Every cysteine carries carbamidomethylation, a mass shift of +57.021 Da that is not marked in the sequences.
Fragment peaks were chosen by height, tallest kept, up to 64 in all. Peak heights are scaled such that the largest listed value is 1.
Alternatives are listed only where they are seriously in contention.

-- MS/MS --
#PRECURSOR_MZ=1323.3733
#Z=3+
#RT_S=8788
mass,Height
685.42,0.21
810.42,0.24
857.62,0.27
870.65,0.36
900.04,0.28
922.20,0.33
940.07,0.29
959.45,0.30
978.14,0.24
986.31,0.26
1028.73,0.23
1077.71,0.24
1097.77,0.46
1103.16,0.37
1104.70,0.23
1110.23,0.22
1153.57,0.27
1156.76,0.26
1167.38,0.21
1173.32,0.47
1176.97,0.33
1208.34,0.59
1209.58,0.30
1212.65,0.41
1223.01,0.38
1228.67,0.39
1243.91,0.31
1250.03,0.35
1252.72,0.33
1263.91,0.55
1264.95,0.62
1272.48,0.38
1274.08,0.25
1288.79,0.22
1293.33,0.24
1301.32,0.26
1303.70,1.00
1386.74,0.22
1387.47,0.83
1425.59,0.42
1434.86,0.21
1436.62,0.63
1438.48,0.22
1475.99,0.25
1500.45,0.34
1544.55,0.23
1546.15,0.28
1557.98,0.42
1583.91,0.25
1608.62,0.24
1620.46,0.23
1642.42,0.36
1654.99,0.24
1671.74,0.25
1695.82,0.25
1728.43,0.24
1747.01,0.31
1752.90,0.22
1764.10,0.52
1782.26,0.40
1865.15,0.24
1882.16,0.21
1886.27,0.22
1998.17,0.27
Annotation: y15²⁺ = 922.20 | y16²⁺ +K = 986.31 | y18²⁺ +SF = 1103.16 | y21²⁺ +QPN = 1272.48 | y23²⁺ +ID = 1386.74 | y24²⁺ +V = 1436.62 | y28²⁺ = 1671.74 | y29²⁺ +N = 1728.43 | y30²⁺ +A = 1764.10 | y32³⁺ +DL = 1252.72 | b11 = 1097.77 | b19 = 1998.17 | b23²⁺ = 1250.03
Candidates: {"GGVDLANEVLEVIDQPNSFKPLYELELPLEQ(deam)KIEK": "50%", "GGVDLANEVLEVIDQPN(deam)SFKPLYELELPLEQKIEK": "5%", "GGVDLANEVLEVIDQ(deam)PNSFKPLYELELPLEQKIEK": "5%", "GGVDLANEVLEVIDQPNSFKPLYELELPLEQKIEK picked at isotope +1": "5%"}
Precursor neutral mass: 3967.098 Da

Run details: The sample under study is from Staphylococcus aureus subsp. aureus str. Newman. Cleaved with trypsin. Fragmentation type: CID. Fragment masses are of low resolution, good to about 0.5 m/z.